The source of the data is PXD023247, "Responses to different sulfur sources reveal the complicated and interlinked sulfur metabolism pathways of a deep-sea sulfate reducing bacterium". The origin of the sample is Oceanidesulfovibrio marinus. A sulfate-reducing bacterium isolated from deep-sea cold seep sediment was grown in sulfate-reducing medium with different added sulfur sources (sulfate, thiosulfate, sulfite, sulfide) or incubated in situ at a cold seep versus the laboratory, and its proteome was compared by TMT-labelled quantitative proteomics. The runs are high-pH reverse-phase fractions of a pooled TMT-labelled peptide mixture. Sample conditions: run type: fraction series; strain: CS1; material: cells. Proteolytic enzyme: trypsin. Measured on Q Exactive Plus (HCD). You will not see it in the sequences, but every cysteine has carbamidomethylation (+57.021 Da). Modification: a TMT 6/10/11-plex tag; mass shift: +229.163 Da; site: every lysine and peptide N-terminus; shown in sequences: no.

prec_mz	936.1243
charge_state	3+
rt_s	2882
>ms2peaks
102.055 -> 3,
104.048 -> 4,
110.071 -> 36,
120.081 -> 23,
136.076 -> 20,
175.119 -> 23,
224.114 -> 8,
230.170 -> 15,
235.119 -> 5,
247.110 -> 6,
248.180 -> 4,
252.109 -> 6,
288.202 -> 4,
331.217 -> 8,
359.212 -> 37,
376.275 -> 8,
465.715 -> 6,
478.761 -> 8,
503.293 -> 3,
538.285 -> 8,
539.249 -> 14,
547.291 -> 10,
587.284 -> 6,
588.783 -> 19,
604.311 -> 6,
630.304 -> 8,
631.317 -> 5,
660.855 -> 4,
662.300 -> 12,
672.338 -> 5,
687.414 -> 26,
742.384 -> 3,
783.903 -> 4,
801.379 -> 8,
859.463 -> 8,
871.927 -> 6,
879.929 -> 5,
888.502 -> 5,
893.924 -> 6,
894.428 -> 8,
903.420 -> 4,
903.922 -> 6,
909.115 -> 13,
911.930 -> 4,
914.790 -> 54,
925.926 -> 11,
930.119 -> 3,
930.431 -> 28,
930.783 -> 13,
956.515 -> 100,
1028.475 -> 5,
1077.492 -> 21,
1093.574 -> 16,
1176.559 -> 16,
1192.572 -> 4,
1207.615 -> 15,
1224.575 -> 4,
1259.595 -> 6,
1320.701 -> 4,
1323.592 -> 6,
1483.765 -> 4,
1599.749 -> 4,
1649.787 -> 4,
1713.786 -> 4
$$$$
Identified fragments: 175.119 y1 +R, 288.202 y2 +I, 503.293 y4 +NT, 687.414 y6 +AL, 859.463 y8 +GD, 956.515 y9 +P, 478.761 y9^2, 1093.574 y10 +H, 547.291 y10^2, 1207.615 y11 +N, 604.311 y11^2, 1320.701 y12 +L, 660.855 y12^2, 1483.765 y13 +Y, 742.384 y13^2, 1224.575 y21^2, 359.212 b1 +E, 672.338 b4 +PSE, 801.379 b5 +E, 930.431 b6 +E, 1077.492 b7 +F, 1176.559 b8 +V, 1323.592 b9 +M[Oxidation], 1599.749 b11 +YL, 1713.786 b12 +N, 925.926 b13^2 +H, 538.285 y10-18^2, 1192.572 y21-64^2, 1259.595 b9-64, 1649.787 b12-64, 331.217 a1, 914.790 precursor-64^3, 930.119 precursor-18^3, 224.114 NH-28 internal, 235.119 HP internal, 247.110 VM[Oxidation] internal, 252.109 NH internal, 102.055 Imm-E, 110.071 Imm-H, 120.081 Imm-F, 136.076 Imm-Y, 230.170 cleaved tag
Matches:
1. EPSEEEFVM[Oxidation]YLNHPGDALNTIR, very strong, 99%
Modified residues: oxidation on M9; Elemental formula: C120[13C]4H189N30[15N]O41S; Precursor mass error: +1.0 ppm; Order taken from the database: P2-E4, G15-D16, A17-L18, N19-T20